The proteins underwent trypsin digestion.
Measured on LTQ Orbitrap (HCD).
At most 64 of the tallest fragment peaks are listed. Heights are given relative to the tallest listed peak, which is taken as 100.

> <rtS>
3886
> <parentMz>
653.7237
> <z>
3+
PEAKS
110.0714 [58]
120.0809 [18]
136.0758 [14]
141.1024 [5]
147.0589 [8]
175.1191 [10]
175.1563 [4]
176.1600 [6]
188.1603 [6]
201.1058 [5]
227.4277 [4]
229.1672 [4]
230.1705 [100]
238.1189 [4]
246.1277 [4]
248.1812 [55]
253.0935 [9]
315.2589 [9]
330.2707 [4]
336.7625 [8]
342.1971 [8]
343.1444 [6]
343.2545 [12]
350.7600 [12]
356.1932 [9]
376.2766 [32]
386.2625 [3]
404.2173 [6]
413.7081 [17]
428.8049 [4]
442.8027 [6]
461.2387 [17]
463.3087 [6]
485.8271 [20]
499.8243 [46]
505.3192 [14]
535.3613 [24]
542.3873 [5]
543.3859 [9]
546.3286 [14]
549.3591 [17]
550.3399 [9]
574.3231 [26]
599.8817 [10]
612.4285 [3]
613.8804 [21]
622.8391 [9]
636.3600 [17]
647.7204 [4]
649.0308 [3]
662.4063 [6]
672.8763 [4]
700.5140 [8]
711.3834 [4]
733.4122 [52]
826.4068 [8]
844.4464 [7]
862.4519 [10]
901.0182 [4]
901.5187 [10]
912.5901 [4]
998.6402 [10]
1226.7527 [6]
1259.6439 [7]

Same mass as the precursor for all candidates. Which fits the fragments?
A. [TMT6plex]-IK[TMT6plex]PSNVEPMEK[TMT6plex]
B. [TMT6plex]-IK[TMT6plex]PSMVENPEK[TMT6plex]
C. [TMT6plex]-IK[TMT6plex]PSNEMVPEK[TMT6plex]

Answer: A

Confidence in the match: 0.99
Fragment ions: {"376.2766": "y(1)", "505.3192": "y(2)", "636.3600": "y(3)", "733.4122": "y(4)", "862.4519": "y(5)", "1259.6439": "y(9)", "343.2545": "b(1)", "700.5140": "b(2)", "350.7600": "b(2)^2", "442.8027": "b(4)^2", "998.6402": "b(5)", "499.8243": "b(5)^2", "549.3591": "b(6)^2", "1226.7527": "b(7)", "613.8804": "b(7)^2", "662.4063": "b(8)^2", "844.4464": "y(5)-H2O", "315.2589": "a(1)", "647.7204": "precursor-H2O^3", "230.1705": "intact tag"}